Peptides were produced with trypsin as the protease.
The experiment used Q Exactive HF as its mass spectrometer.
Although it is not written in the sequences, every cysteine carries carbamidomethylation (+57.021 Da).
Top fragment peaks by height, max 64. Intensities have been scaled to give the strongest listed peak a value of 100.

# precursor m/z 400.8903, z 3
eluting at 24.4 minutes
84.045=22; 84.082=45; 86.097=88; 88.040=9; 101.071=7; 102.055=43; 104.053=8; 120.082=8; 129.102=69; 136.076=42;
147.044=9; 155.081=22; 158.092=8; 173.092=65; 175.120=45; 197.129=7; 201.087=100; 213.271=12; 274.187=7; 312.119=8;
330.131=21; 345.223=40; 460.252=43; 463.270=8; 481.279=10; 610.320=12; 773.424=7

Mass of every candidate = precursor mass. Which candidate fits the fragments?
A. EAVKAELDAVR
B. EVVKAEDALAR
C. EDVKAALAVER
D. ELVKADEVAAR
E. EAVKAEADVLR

It's A: EAVKAELDAVR.

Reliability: 0.99
Matched peaks: imm(E-H2O) (84.05), imm(K-NH3) (84.08), imm(L/I) (86.10), imm(D) (88.04), a1 (102.06), y1-NH3 (158.09), a2 (173.09), y1 (175.12), b2 (201.09), y2 (274.19), y3 (345.22), y4 (460.25), b5-H2O (481.28), b6-H2O (610.32), y7 (773.42)